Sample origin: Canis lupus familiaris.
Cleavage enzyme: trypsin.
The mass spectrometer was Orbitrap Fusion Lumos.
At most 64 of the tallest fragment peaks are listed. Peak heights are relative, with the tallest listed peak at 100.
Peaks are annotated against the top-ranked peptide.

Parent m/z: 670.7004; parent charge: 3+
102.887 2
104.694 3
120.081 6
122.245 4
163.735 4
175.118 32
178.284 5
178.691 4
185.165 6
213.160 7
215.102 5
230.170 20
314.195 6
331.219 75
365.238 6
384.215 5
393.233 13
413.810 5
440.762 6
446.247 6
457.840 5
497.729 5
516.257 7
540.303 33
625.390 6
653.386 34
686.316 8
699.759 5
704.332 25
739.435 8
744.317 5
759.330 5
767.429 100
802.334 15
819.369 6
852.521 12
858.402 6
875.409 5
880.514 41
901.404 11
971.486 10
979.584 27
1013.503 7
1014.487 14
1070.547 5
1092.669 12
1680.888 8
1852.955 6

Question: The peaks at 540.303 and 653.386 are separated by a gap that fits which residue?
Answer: The gap comes to 113.083. The residue that fits is leucine or isoleucine (L/I), residue mass 113.084.

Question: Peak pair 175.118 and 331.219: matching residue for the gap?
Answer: Gap: 156.101 | Match: arginine (R) | Residue mass: 156.101

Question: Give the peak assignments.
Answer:
120.081	imm(F)
175.118	y1
185.165	internal-LV-28
213.160	internal-LV
215.102	internal-VD
230.170	cleaved tag
314.195	y2-17
331.219	y2
365.238	a1
393.233	b1
446.247	y3
516.257	y8(2+)
540.303	b2
625.390	a3
653.386	b3
686.316	y5-18
704.332	y5
739.435	a4
767.429	b4
802.334	y6-17
852.521	a5
880.514	b5
901.404	y7-17
979.584	b6
1013.503	y8-18
1014.487	y8-17
1092.669	b7

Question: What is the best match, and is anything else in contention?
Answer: [TMT6plex]-YFLNLVLVDEEDRR
Confidence: 0.99
Alternative assignments: none

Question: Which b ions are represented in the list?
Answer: b1, b2, b3, b4, b5, b6 and b7.